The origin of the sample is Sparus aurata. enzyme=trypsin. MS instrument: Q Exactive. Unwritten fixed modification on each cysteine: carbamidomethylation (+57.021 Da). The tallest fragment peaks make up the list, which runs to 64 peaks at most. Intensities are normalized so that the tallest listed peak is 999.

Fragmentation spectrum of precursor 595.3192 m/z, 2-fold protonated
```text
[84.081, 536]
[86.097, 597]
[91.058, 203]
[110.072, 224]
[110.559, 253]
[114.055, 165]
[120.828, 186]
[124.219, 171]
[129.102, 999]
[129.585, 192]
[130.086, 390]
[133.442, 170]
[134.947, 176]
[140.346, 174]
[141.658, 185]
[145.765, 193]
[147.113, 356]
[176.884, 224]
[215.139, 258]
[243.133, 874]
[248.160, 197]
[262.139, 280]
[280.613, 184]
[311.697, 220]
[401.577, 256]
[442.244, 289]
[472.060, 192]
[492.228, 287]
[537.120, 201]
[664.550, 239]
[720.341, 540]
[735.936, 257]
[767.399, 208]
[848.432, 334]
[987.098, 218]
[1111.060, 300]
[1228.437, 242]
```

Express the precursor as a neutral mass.
That works out to 1188.624 Da: (m/z − 1.00728) × 2.

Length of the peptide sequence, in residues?
Length: 10 residues.

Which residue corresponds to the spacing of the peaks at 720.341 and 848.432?
Taking the difference yields 128.091, in agreement with lysine (K), residue mass 128.095.

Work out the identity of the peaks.
- 147.113: y1
- 262.139: y2
- 492.228: y4
- 720.341: y6
- 848.432: y7
- 243.133: b2
- 129.102: y1-H2O
- 130.086: y1-NH3
- 215.139: a2
- 84.081: imm K-NH3
- 86.097: imm L/I

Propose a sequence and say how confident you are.
LEVKLDTEDK
Probability correct: 99%

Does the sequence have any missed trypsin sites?
1 missed: after K4.

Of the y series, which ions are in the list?
y1, y2, y4, y6 and y7.

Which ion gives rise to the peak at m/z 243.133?
At m/z 243.133: b2, corresponding to the first 2 residues (LE), charge 1+.